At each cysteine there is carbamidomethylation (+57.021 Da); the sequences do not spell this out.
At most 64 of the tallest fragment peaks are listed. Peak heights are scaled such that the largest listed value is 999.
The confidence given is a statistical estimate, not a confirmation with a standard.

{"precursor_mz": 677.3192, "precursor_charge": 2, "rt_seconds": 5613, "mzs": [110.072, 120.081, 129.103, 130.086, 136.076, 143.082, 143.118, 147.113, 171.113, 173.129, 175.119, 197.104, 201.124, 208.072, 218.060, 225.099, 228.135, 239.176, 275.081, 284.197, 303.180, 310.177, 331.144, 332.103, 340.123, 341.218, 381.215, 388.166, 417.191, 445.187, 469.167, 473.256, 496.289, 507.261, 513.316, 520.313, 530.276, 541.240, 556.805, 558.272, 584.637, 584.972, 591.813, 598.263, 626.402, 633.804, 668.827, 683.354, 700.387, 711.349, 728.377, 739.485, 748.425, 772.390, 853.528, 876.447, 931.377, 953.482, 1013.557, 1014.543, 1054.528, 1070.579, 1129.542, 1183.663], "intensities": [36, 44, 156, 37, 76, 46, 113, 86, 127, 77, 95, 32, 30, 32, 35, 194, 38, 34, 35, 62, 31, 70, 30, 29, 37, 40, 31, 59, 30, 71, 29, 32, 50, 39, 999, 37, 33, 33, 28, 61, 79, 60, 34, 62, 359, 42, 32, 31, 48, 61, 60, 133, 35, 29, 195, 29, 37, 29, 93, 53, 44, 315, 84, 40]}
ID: SHDELFSDIYK, probability 0.99
Chemical formula: C61H88N14O21 | Precursor mass error: -0.7 ppm | Cleavages seen: 8 of 10 | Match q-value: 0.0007 | Organism: Mus musculus | Precursor neutral mass: 1352.624 Da | Specificity: one end was not made by the enzyme | Order taken from the database: F6-D8
Explained peaks: {"immonium H": 110.072, "immonium F": 120.081, "y1-H2O+": 129.103, "y1-NH3+": 130.086, "immonium Y": 136.076, "y1+": 147.113, "a2+": 197.104, "b2+": 225.099, "y2+": 310.177, "b3+": 340.123, "b4+": 469.167, "y10++": 633.804, "y6+": 772.390, "b8+": 931.377, "y9+": 1129.542}

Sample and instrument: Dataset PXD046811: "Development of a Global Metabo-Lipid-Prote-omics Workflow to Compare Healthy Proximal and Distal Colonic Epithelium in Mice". The sample originates from Mus musculus. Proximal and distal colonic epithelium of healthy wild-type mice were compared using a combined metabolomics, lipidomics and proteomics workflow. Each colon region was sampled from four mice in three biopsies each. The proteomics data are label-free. Conditions of this sample: genotype: wild type; health: healthy. Protease: trypsin. How were the spectra acquired? On Q Exactive HF-X, using HCD.